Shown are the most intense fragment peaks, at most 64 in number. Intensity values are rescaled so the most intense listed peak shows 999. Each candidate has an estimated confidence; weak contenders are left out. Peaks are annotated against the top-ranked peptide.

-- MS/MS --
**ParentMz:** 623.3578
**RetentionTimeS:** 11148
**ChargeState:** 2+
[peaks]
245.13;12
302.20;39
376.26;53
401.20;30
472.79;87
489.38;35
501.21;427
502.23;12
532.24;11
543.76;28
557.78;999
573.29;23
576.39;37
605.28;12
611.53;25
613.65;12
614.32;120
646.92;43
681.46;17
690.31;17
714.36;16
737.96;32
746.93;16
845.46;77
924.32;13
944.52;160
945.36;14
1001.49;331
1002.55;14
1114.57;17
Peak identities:
* 245.13 = y2
* 302.20 = y3
* 401.20 = y4
* 614.32 = p-18^2
* 714.36 = b4
* 845.46 = b5
* 944.52 = b6
* 945.36 = b6 isotope
* 1001.49 = b7
* 1002.55 = b7 isotope
* 1114.57 = b8
Hits:
- (tmt)-QIDQMVGLI 99%
PTMs: a TMT 6/10/11-plex tag on the N-terminus | Chemical formula: C52[13C]4H97N12[15N]O16S | Calculated mass: 1244.7001 Da | Precursor mass error: +0.7 ppm | Share of listed intensity explained: 30% | Bonds covered: 5 of 8 | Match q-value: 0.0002 | From protein: ER degradation-enhancing alpha-mannosidase-like protein 1 (EDEM1, Q92611) | Location: 649-657 | Taxon: Homo sapiens | Measured neutral mass: 1244.701 Da | Order not fixed by the main ion series: Q1-Q4

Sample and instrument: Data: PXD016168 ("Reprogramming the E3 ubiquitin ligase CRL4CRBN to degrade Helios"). The sample material stems from Homo sapiens. Sample conditions: run type: fraction series; strain: Jurkat; material: cells; health: T-cell acute lymphoblastic leukemia cell line; time: 4 hours; tmt channels: vehicle (DMSO) x3, ALV1 1 µM, ALV2 1 µM; fraction: 1. The proteins had been digested by trypsin. The instrument was Orbitrap Fusion Lumos, and the fragmentation method was CID. Fragments were measured at unit resolution, so match them within 0.5 m/z.